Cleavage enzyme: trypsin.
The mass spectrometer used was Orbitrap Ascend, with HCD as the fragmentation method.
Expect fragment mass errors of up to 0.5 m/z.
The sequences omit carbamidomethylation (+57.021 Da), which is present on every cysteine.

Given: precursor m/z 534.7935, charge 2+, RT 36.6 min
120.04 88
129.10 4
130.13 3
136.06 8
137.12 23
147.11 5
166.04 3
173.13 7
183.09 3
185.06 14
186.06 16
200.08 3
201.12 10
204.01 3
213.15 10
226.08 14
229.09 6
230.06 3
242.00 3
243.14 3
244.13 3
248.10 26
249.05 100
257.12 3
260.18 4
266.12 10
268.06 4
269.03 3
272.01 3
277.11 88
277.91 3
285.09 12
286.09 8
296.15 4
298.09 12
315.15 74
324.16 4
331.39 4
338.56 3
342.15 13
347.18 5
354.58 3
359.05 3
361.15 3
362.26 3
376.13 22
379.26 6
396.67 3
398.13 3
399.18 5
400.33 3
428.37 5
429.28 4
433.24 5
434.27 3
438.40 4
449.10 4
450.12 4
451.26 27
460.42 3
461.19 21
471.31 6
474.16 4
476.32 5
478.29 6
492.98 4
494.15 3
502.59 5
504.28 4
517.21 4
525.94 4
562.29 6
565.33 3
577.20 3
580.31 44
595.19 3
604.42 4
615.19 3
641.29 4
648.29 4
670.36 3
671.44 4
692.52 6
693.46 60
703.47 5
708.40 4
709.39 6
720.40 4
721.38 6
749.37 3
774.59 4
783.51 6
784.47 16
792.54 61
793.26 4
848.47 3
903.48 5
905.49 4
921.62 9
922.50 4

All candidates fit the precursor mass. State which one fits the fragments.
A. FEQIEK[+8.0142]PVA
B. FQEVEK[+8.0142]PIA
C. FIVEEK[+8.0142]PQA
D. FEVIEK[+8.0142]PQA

The answer is D. Compare the matched b and y ions: 7 for A, 6 for B, 7 for C and 12 for D.

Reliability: 0.99
Peak labels:
ion	m/z
a2	249.05
b2	277.11
y3	315.15
y7	792.54
y6	693.46
y5	580.31
y4	451.26
b3	376.13
y8++ or a4	461.19
y4++	226.08
y3-NH3	298.09
y2-NH3	201.12
y8	921.62
b4-H2O	471.31
y5-H2O	562.29
y8-H2O	903.48
y8 M+1	922.50
y2-H2O	200.08